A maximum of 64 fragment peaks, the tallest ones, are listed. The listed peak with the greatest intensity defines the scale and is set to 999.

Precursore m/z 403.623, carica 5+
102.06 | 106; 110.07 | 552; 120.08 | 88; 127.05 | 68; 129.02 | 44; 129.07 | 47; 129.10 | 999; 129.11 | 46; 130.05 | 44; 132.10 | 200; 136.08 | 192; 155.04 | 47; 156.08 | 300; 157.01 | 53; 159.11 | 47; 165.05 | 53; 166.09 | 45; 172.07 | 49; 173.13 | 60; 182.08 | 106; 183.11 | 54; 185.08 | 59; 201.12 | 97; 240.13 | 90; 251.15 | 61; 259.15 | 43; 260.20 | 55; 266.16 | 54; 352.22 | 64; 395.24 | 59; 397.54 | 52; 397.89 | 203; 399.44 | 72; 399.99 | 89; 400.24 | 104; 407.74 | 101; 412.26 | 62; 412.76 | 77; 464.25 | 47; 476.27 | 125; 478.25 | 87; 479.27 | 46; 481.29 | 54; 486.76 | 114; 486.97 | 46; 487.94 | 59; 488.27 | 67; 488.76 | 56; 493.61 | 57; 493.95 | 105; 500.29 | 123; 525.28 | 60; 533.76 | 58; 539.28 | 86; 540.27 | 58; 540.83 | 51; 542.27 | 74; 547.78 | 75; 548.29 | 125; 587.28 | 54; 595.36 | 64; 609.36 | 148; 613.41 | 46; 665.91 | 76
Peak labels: imm. E 102.06, imm. H 110.07, y_1 132.10, b_2-17 155.04, b_2 172.07, y_2 260.20, y_6^2 352.22, y_7-18^2 407.74, y_4 476.27, b_10^2 478.25, b_11-17^2 533.76, b_11^2 542.27
Proposed peptide: GNIHHKPGGGQVEVKSEKL [very likely]
Modified residues: none | Calculated mass: 2013.0756 Da | Matched intensity: 23% | Bond coverage: 7 of 18 | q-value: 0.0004 | Protein: Microtubule-associated protein tau (MAPT, P10636) | Species: Homo sapiens | Order taken from the database: G1-N2, I3-G10, V12-E13, V14-K15, S16-E17

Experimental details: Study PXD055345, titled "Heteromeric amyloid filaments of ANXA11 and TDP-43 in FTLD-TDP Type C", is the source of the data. organism=Homo sapiens. Conditions of this sample: material: prefrontal cortex, sarkosyl-insoluble filament extract; clinical group: FTLD-TDP type C; extract: sarkosyl-insoluble, chymotrypsin digest; fraction: 3. The peptides result from digestion with chymotrypsin. Fragmentation: HCD; instrument: Q Exactive Plus.